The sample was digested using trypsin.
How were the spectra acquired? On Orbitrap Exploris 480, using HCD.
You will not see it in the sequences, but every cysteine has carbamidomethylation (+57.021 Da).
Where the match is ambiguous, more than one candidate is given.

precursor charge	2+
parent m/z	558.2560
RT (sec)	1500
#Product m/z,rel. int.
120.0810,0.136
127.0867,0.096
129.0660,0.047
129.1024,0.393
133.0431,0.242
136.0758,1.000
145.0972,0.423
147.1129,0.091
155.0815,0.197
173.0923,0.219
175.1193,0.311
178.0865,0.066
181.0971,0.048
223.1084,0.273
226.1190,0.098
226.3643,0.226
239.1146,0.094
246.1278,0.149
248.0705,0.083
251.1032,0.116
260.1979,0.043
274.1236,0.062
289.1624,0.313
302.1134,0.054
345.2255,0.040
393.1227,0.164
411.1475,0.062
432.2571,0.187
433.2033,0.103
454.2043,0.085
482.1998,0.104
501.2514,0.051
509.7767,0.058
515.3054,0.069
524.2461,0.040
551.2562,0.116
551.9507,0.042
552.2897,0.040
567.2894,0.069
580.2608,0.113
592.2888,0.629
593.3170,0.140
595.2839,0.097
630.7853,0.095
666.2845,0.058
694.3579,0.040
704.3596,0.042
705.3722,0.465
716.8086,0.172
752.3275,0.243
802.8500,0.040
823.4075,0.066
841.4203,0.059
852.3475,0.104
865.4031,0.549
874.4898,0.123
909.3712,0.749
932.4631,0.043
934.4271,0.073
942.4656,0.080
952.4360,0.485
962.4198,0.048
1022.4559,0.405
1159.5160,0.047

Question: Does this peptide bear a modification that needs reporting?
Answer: No, there is none to report.

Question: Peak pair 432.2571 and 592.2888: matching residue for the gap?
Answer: Measured gap 160.0317 versus residue mass 160.0306: a match to cysteine (C) with carbamidomethylation.

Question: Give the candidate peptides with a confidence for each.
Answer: YSCLCSAVR (99%)

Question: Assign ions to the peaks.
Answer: 175.1193 y1, 345.2255 y3, 432.2571 y4, 592.2888 y5, 705.3722 y6, 865.4031 y7, 433.2033 y7(2+), 952.4360 y8, 251.1032 b2, 934.4271 y8-H2O, 393.1227 b3-H2O, 223.1084 a2, 246.1278 int CL-CO, 248.0705 int SC, 274.1236 int CL, 133.0431 imm C(cam), 136.0758 imm Y